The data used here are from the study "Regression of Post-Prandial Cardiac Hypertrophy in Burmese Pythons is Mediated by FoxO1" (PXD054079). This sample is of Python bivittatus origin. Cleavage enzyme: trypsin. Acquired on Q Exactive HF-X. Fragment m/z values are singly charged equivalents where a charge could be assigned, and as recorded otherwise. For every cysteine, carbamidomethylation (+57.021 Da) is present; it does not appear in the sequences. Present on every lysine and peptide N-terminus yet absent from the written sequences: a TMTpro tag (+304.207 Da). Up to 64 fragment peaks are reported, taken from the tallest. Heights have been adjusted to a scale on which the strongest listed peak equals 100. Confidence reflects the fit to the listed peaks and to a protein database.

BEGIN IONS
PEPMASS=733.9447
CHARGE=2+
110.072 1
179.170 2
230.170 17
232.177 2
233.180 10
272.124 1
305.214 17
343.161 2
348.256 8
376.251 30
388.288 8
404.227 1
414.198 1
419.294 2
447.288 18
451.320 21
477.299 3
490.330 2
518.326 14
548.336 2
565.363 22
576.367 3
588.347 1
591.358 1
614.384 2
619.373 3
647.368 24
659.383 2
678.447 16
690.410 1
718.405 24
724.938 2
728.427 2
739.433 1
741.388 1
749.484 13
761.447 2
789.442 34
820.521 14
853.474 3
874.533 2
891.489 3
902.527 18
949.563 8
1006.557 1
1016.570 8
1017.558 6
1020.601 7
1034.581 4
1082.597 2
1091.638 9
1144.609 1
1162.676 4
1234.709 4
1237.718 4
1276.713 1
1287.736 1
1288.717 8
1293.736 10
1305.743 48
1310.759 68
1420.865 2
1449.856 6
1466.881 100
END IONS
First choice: AAAEAALNK
Estimated probability: 99%
Modifications: only the fixed ones
Molecular formula: C52[13C]14H113N13[15N]4O19
Calculated mass: 1465.8750 Da
Error: -0.1 ppm
Share of listed intensity explained: 65%
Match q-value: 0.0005
Order taken from the database: none
Annotation: precursor+ (1466.88), b6+ (789.44), b1+ (376.25), b5+ (718.41), b4+ (647.37), y2+ (565.36), y1+ (451.32), b2+ (447.29), b7+ (902.53), whole tag (305.21), y3+ (678.45), y5+ (820.52), b3+ (518.33), y4+ (749.48), y8+ (1091.64), a1+ (348.26), b8+ (1016.57), y6+ (949.56), y7+ (1020.60), b8+ 13C (1017.56), a4+ (619.37), a2+ (419.29), y2-NH3+ (548.34), a3+ (490.33), a6+ (761.45), int AAEA (343.16), a7+ (874.53), precursor-H2O++ (724.94), a5+ (690.41), int AAE (272.12)